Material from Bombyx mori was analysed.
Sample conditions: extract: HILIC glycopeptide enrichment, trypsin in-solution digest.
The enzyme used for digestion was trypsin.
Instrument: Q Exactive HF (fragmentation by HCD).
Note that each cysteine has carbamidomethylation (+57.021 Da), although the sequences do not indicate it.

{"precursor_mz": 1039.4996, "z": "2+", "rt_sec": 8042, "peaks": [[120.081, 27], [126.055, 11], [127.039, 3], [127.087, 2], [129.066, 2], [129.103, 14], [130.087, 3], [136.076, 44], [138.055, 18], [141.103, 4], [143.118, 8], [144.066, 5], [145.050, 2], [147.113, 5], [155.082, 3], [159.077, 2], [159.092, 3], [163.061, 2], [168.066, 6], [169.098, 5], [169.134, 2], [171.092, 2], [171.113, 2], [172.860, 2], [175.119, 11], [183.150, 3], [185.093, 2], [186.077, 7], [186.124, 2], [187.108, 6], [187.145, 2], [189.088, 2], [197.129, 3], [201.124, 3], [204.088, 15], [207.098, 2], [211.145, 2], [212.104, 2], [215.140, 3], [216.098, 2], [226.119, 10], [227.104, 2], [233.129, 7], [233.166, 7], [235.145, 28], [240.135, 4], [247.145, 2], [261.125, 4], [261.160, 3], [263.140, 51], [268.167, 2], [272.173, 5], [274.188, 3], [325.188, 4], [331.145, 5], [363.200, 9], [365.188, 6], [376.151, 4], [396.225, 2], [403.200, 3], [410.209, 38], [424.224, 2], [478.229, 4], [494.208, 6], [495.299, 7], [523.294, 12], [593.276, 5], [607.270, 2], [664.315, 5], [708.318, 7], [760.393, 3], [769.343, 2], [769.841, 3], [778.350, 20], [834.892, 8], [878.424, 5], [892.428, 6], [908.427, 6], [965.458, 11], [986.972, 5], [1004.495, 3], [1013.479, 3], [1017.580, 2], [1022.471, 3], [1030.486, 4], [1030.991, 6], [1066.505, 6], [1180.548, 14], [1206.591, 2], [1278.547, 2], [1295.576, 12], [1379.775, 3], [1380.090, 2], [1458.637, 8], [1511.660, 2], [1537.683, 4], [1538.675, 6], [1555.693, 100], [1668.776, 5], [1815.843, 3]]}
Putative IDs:
1. YVFLPYDNTSVATEDTSR, 0.99
Modifications: none
Theoretical neutral mass: 2076.9640 Da
Precursor mass error: +9.9 ppm
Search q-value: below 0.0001
Source protein: Fatty acid synthase (A0A8R2R2F9)
Protein's organism: Bombyx mori
Peaks accounted for: 120.081 F immonium | 136.076 Y immonium | 143.118 internal VA-CO | 169.098 internal SV-H2O | 171.113 internal VA | 175.119 y1 | 183.150 internal LP-CO | 187.108 internal SV | 189.088 internal TS | 211.145 internal LP | 216.098 internal NT | 233.129 internal PY-CO | 233.166 internal FL-CO | 235.145 a2 | 247.145 internal VF | 261.125 internal PY | 261.160 internal FL | 263.140 b2 | 363.200 y3 | 376.151 internal PYD | 410.209 b3 | 478.229 y4 | 495.299 a4 | 523.294 b4 | 607.270 y5 | 708.318 y6 | 769.343 y14-H2O^2+ | 769.841 y14-NH3^2+ | 778.350 y14^2+ | 834.892 y15^2+ | 878.424 y8 | 908.427 y16^2+ | 965.458 y9 | 1030.486 prec-H2O^2+ | 1030.991 prec-H2O^2+ isotope | 1066.505 y10 | 1180.548 y11 | 1278.547 y12-NH3 | 1295.576 y12 | 1458.637 y13 | 1537.683 y14-H2O | 1538.675 y14-NH3 | 1555.693 y14 | 1668.776 y15 | 1815.843 y16